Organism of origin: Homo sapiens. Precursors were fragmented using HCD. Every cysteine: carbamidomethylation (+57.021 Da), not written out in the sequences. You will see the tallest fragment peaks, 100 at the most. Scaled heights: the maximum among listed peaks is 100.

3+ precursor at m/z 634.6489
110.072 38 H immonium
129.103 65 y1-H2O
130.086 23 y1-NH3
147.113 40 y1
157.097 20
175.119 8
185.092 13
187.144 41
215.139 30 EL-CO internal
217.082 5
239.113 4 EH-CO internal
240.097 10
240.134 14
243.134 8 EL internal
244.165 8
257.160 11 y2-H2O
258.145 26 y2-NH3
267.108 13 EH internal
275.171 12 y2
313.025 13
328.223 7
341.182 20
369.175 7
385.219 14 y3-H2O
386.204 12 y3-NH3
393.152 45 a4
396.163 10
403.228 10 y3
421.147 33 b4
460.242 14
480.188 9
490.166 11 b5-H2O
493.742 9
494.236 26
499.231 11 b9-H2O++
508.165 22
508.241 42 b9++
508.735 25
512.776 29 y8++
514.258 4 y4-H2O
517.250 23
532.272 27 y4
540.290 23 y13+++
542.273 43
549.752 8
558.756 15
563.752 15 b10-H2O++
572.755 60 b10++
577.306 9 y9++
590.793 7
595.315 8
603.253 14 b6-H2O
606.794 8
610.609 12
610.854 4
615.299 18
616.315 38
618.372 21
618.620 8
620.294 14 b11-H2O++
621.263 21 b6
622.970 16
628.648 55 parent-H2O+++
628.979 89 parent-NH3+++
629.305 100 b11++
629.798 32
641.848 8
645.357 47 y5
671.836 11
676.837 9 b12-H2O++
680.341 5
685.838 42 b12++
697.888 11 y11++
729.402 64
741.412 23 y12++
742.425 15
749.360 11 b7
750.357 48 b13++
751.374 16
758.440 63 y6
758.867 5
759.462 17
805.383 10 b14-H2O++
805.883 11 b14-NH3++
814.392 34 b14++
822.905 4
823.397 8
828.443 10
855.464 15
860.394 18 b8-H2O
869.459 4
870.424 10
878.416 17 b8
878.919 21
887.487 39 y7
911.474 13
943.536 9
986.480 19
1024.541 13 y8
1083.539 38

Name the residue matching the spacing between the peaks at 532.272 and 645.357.
Spacing 113.085 -> leucine or isoleucine (L/I), residue mass 113.084.

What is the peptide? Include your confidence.
1. [Gln->pyro-Glu]-QGDHSLKEHELLEQQK (prob. 0.99)